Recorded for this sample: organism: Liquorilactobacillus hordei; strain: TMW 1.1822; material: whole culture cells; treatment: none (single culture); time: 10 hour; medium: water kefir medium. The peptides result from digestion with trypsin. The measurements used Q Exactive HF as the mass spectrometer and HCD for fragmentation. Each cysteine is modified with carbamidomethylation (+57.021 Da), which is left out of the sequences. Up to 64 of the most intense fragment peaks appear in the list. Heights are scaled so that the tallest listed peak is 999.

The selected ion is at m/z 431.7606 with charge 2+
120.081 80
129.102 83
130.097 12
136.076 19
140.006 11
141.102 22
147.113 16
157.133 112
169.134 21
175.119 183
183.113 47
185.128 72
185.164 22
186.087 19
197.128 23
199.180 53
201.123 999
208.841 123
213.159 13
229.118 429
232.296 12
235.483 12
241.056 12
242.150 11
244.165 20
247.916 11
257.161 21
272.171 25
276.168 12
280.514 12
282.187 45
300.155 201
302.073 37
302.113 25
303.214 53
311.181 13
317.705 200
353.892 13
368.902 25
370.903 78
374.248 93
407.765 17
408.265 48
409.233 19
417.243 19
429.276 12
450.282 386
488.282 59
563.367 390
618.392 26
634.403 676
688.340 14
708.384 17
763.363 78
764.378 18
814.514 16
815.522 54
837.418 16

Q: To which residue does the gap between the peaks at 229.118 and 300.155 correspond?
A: Spacing 71.037 -> alanine (A), residue mass 71.037.

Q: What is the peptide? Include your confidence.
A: DLAIFKR
P(correct): 0.99
Other contenders: n/a

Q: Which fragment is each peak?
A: 175.119 y1, 303.214 y2, 450.282 y3, 563.367 y4, 282.187 y4(2+), 634.403 y5, 317.705 y5(2+), 374.248 y6(2+), 229.118 b2, 300.155 b3, 201.123 a2, 157.133 internal LA-28, 185.128 internal LA, 276.168 internal FK, 120.081 imm(F)

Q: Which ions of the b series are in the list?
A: b2 and b3.